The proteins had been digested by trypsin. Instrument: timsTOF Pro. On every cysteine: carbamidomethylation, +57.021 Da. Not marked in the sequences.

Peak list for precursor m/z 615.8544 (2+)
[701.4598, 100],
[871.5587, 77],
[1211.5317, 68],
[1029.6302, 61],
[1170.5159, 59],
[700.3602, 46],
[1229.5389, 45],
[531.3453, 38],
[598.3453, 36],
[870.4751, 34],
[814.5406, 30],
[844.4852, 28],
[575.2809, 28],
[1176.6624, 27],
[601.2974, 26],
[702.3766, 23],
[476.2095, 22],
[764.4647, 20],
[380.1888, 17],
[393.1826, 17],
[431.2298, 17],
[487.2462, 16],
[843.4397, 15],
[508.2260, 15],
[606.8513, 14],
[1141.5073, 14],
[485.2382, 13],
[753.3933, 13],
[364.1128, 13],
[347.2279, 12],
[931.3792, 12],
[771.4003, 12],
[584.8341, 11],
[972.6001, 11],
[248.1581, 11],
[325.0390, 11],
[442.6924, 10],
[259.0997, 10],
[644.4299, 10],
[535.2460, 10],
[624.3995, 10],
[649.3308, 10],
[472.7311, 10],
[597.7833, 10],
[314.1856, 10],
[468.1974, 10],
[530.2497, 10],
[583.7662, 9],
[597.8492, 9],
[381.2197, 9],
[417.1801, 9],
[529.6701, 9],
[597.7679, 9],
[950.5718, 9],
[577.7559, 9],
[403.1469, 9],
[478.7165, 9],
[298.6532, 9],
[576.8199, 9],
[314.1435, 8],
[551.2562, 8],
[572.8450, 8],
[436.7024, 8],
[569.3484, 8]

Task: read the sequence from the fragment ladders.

Precursor at m/z 615.8544 and 2+, hence neutral mass 1229.694 Da.

y series, read from the C-terminus, beginning at water plus a proton (19.018):
y2 248.1581: +229.1403 = tentatively K + T, order unknown
y3 347.2279: +99.0698 = V
y5 531.3453: +184.1174 = tentatively A + L/I, order unknown
y6 644.4299: +113.0846 = L/I
y7 701.4598: +57.0299 = G
y8 814.5406: +113.0808 = L/I
y9 871.5587: +57.0181 = G
y10 972.6001: +101.0414 = T
y11 1029.6302: +57.0301 = G
Difference between MH+ and the last y ion: 201.07 = tentatively N + S, order unknown

With a proton (1.007) as the starting point, the b ladder from the N-terminus reads:
b? 259.0997: +258.0924 = possibly E + E
b? 417.1801: +158.0804 = tentatively A + S, or G + T, order unknown
b? 530.2497: +113.0696 = L/I
b? 700.3602: +170.1105 = tentatively A + V, or G + L/I, order unknown
b? 771.4003: +71.0401 = A

b 771.4003 plus y 347.2279 differs from the neutral mass plus two protons by 113.08 = L/I

What the steps support is {201.07}GTGLGLALV{229.1403}; they leave the rest open. Each L may be isoleucine.

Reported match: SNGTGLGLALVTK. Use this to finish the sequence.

The gap of 201.07 is SN, calculated 201.075.
The gap of 229.1403 is TK, calculated 229.143.
Total: 1229.698 Da calculated, 1229.694 Da from the precursor.

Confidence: confident
Labelled peaks: 248.1581 y2, 259.0997 b3, 347.2279 y3, 417.1801 b5, 530.2497 b6, 531.3453 y5, 606.8513 precursor-H2O^2, 644.4299 y6, 700.3602 b8, 701.4598 y7, 753.3933 b9-H2O, 771.4003 b9, 814.5406 y8, 871.5587 y9, 972.6001 y10, 1029.6302 y11